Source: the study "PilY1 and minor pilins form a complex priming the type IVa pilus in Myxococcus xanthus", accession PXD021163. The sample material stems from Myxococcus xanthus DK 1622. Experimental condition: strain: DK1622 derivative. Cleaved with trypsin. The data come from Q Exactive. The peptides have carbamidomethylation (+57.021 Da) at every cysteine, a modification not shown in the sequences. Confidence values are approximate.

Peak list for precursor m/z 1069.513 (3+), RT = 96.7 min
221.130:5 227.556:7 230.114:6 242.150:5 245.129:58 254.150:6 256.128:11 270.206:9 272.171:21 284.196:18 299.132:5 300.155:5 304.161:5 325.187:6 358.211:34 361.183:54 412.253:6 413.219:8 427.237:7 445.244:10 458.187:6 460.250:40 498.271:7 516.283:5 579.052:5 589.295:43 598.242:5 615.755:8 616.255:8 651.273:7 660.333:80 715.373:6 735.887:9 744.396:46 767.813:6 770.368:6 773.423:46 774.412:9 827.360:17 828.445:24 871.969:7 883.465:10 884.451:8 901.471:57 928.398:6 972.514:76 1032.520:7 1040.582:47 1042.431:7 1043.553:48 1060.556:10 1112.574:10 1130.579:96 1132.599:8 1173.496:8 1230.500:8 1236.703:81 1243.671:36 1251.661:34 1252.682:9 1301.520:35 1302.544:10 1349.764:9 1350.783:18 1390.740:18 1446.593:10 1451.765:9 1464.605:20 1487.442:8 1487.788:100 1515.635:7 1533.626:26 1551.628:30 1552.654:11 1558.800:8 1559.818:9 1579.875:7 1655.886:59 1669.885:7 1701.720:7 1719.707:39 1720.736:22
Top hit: VGEGDTGPNTGGMGAYSPAPFLSAAQLAEVGER
Estimated probability: 90%
Competing matches: none in contention
Mods: none; Chemical formula: C137H212N38O49S; Share of listed intensity explained: 73%; Bond coverage: 24 of 32; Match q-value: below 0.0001; Organism: Myxococcus xanthus; Order not fixed by the main ion series: V1-D5, T6-G7, P8-N9, E32-R33
Interpreted peaks: int SAA 230.114, int QL 242.150, int PF 245.129, int TGP 256.128, int AEV 300.155, y2 304.161, int PFL 358.211, y3 361.183, int PAPF 413.219, int PFLS 445.244, b5 458.187, y4 460.250, int PFLSA 516.283, y5 589.295, b7-H2O 598.242, b7 616.255, y6 660.333, y14-NH3^2 735.887, y14^2 744.396, y7 773.423, b9 827.360, y16^2 828.445, y17^2 871.969, y8-H2O 883.465, y8-NH3 884.451, y8 901.471, b10 928.398, y9 972.514, b12 1042.431, y10 1043.553, y11-H2O 1112.574, y11 1130.579, b13 1173.496, b14 1230.500, y12 1243.671, b15 1301.520, y13 1390.740, b16-H2O 1446.593, b16 1464.605, y14 1487.788, b17-H2O 1533.626, b17 1551.628, y15 1558.800, y16 1655.886, b19-H2O 1701.720, b19 1719.707